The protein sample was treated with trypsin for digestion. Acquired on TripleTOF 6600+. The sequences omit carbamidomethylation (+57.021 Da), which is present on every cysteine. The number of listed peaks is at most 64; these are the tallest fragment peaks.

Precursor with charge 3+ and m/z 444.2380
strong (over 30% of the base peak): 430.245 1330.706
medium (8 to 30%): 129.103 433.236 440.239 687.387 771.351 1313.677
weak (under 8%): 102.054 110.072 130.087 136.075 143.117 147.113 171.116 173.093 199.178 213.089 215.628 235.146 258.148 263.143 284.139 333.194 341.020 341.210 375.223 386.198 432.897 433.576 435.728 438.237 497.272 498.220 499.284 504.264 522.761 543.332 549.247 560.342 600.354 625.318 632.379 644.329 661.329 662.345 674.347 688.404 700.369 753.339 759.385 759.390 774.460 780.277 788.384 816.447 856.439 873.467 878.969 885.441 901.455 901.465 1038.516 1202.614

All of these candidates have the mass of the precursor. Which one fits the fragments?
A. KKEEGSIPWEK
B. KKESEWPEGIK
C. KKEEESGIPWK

C (KKEEESGIPWK).

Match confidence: firm, 99%
Fragment assignments: 147.11 = y1, 333.19 = y2, 430.25 = y3, 215.63 = y3++, 543.33 = y4, 600.35 = y5, 687.39 = y6, 1202.61 = y10, 129.10 = b2++, 258.15 = b4++, 644.33 = b5, 788.38 = b7, 901.47 = b8, 130.09 = y1-NH3, 497.27 = b4-H2O, 771.35 = b7-NH3, 873.47 = a8, 438.24 = prec-H2O+++, 1330.71 = prec, 102.05 = imm E